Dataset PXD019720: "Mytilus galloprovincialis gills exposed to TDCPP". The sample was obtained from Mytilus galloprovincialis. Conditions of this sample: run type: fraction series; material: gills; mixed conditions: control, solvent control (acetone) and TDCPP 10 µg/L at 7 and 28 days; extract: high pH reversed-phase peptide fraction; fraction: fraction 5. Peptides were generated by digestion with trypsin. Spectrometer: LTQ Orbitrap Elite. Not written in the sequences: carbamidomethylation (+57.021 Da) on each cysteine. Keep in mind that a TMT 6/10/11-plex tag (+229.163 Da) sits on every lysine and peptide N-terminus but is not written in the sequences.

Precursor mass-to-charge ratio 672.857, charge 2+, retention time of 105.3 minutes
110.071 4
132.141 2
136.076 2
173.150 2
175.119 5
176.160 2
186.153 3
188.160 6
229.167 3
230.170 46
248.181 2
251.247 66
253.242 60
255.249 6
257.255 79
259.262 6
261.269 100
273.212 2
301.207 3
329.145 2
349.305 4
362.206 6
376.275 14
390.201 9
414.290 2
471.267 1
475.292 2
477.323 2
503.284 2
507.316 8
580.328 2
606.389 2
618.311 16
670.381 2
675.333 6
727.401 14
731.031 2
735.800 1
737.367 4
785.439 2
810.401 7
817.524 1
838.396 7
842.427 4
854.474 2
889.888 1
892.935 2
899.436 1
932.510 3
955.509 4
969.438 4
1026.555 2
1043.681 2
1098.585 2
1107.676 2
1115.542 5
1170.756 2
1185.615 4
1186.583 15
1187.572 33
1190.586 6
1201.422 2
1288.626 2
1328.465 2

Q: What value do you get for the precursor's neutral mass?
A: From (m/z − 1.00728) × 2 we get 1343.699 Da.

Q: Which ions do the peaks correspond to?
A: 230.170 = whole tag | 618.311 = b3 | 376.275 = y1 | 727.401 = y4 | 390.201 = b1 | 507.316 = y2 | 810.401 = a5 | 838.396 = b5 | 675.333 = b4 | 362.206 = a1 | 955.509 = y6 | 969.438 = b6 | 842.427 = y5 | 136.076 = immonium Y | 670.381 = y3 | 503.284 = b2 | 475.292 = a2

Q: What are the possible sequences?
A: CLDGYMK
How sure: 99%
Lower-ranked matches: none found

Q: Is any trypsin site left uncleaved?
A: Zero.

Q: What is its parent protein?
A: Fibronectin type-III domain-containing protein (MGAL_10B021011, A0A8B6GZ64), residues 111 to 117 (not unique: other genes encoding it, 1).

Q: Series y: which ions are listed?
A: y1, y2, y3, y4, y5 and y6.

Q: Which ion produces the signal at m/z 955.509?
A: The identity of the m/z 955.509 peak is y6: the last 6 residues (LDGYMK), charge 1+.